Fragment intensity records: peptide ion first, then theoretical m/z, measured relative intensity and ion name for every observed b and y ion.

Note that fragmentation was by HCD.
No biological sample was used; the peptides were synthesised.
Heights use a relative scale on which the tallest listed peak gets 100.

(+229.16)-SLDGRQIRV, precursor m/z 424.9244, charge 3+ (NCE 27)
364.730 100 [y6 2+]
379.722 2 [b5 2+]
387.271 1 [y3]
430.286 2 [b2]
443.751 1 [b6 2+]
500.293 2 [b7 2+]
515.330 2 [y4]
545.313 46 [b3]

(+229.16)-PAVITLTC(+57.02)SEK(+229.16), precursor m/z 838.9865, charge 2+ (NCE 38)
327.223 3 [b1]
376.276 51 [y1]
398.260 99 [b2]
497.328 100 [b3]
505.318 14 [y2]
592.350 18 [y3]
610.413 44 [b4]
711.460 30 [b5]
752.381 19 [y4]
824.544 11 [b6]
853.429 28 [y5]
925.592 8 [b7]
966.513 13 [y6]
1067.560 26 [y7]
1085.623 2 [b8]
1172.655 2 [b9]
1180.645 17 [y8]
1279.713 5 [y9]
1301.697 3 [b10]
1350.750 3 [y10]

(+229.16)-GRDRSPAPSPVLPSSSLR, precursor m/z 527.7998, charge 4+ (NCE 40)
175.119 14 [y1]
288.203 2 [y2]
323.680 15 [y6 2+]
323.852 6 [b7 3+]
356.203 6 [b8 3+]
357.714 1 [b4 2+]
375.235 3 [y3]
385.214 14 [b9 3+]
417.565 18 [b10 3+]
443.293 1 [b2]
450.588 3 [b11 3+]
462.267 14 [y4]
485.275 15 [b7 2+]
533.801 4 [b8 2+]
549.299 38 [y5]
558.320 5 [b3]
577.317 27 [b9 2+]
625.844 14 [b10 2+]
646.352 100 [y6]
654.370 1 [y13 2+]
675.378 24 [b11 2+]
714.421 1 [b4]
731.920 2 [b12 2+]
759.436 14 [y7]
858.504 3 [y8]
955.557 2 [y9]

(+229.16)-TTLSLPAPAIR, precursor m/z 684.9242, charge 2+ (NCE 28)
175.119 71 [y1]
331.218 60 [b1]
432.266 33 [b2]
456.293 18 [y4]
527.330 8 [y5]
545.350 41 [b3]
624.383 100 [y6]
632.382 50 [b4]
737.467 19 [y7]
745.466 99 [b5]
824.499 50 [y8]
842.518 4 [b6]
913.556 55 [b7]
937.583 24 [y9]
1038.631 47 [y10]
1081.646 9 [b9]
1194.729 23 [b10]

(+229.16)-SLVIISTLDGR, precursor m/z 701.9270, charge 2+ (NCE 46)
175.119 19 [y1]
232.140 100 [y2]
317.202 48 [b1]
347.167 4 [y3]
430.286 47 [b2]
460.251 3 [y4]
529.355 61 [b3]
561.299 3 [y5]
642.439 34 [b4]
648.331 4 [y6]
755.523 6 [b5]
761.415 3 [y7]
842.555 3 [b6]
874.499 4 [y8]
973.568 3 [y9]
1086.652 2 [y10]

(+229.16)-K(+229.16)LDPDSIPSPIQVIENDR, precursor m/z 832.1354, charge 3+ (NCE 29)
175.119 5 [y1]
294.218 1 [b1 2+]
350.760 1 [b2 2+]
404.189 3 [y3]
408.273 100 [b3 2+]
514.313 26 [b5 2+]
533.231 3 [y4]
542.293 11 [y9 2+]
557.829 33 [b6 2+]
585.809 2 [y10 2+]
587.428 2 [b1]
614.371 36 [b7 2+]
634.336 15 [y11 2+]
646.315 6 [y5]
662.897 3 [b8 2+]
706.414 6 [b9 2+]
745.384 6 [y6]
811.482 2 [b11 2+]
815.539 11 [b3]
873.442 10 [y7]
875.511 2 [b12 2+]
925.045 2 [b13 2+]
986.527 3 [y8]
1027.619 3 [b5]
1083.579 16 [y9]
1114.651 7 [b6]
1160.644 2 [b17 2+]
1170.611 9 [y10]
1227.735 16 [b7]
1267.664 50 [y11]
1380.748 1 [y12]
1411.820 2 [b9]
1467.780 8 [y13]
1679.860 19 [y15]

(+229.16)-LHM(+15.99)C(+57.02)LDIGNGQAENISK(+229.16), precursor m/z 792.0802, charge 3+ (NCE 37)
240.660 2 [b2 2+]
314.178 6 [b3 2+]
343.254 10 [b1]
376.276 24 [y1]
394.193 19 [b4 2+]
450.735 8 [b5 2+]
463.308 88 [y2]
480.313 23 [b2]
508.249 100 [b6 2+]
564.791 9 [b7 2+]
576.392 22 [y3]
593.302 9 [b8 2+]
627.349 7 [b3]
650.323 6 [b9 2+]
678.834 17 [b10 2+]
690.435 29 [y4]
742.863 5 [b11 2+]
778.382 2 [b12 2+]
787.379 4 [b4]
819.477 21 [y5]
890.514 20 [y6]
900.463 5 [b5]
1015.490 14 [b6]
1016.493 5 [y16 2+]
1018.573 2 [y7]
1075.594 3 [y8]
1128.574 5 [b7]
1185.596 2 [b8]
1246.659 2 [y10]
1299.639 2 [b9]

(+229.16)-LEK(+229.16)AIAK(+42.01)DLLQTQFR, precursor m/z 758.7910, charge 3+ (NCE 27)
175.119 15 [y1]
507.342 58 [b5 2+]
542.860 32 [b6 2+]
551.294 12 [y4]
627.913 19 [b7 2+]
679.352 18 [y5]
685.426 100 [b8 2+]
741.968 42 [b9 2+]
792.436 20 [y6]
798.510 32 [b10 2+]
862.540 17 [b11 2+]
905.520 33 [y7]
913.064 16 [b12 2+]
1020.547 12 [y8]
1050.627 16 [b14 2+]
1261.690 14 [y10]